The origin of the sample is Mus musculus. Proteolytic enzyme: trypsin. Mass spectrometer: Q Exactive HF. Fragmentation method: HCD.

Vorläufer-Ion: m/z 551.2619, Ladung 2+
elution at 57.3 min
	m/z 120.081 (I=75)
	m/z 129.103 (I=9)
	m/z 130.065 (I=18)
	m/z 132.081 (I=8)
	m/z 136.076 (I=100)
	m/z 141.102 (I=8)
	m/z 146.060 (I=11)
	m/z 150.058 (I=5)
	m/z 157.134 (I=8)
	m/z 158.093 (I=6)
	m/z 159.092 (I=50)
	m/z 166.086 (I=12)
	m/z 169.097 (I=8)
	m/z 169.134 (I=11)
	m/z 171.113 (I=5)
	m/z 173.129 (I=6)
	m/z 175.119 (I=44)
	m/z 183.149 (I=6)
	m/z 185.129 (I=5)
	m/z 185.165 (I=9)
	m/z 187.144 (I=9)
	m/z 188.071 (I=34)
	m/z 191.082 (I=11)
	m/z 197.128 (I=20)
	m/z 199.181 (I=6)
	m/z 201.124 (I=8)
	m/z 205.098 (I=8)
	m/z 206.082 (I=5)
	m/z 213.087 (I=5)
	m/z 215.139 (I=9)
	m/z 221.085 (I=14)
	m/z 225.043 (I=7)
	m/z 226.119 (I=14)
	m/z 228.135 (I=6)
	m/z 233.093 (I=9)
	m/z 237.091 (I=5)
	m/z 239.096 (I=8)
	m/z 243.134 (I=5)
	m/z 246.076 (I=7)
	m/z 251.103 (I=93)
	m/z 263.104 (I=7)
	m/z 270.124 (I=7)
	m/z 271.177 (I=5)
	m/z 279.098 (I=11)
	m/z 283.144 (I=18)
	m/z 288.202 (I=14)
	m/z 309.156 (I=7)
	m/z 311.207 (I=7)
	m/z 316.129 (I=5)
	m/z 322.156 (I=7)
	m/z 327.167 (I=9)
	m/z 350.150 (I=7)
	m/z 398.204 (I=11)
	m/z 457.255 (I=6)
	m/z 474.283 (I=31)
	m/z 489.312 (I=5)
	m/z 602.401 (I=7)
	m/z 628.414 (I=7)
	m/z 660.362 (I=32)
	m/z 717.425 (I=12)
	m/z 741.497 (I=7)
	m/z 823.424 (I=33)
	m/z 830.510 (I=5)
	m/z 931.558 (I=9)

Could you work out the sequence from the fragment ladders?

From precursor m/z 551.2619 and charge 2+, the neutral mass comes to 1100.509 Da.

From a start of water plus a proton (19.018), the y ions read from the C-terminal end:
y1 175.119: +156.101 = R
y2 288.202: +113.083 = L/I
y3 474.283: +186.081 = W
y4 660.362: +186.079 = W
y5 823.424: +163.062 = Y
Between the last y ion and the whole peptide (MH+): 278.09 = a gap that fits D + Y, or F + M, or M + M(+15.99) (order open)

Combined: [278.09]YWWLR. These steps give only the mass of each gap. Read L as L or I.

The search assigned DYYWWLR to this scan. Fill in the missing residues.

278.09 = DY (calculated 278.090)
Total: 1100.508 Da calculated, 1100.509 Da from the precursor.

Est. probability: 0.99
Interpreted peaks:
- 136.076: imm Y
- 158.093: y(1)-NH3
- 159.092: imm W
- 175.119: y(1)
- 251.103: a(2)
- 271.177: y(2)-NH3
- 279.098: b(2)
- 288.202: y(2)
- 322.156: int. YW-CO
- 350.150: int. YW
- 457.255: y(3)-NH3
- 474.283: y(3)
- 660.362: y(4)
- 823.424: y(5)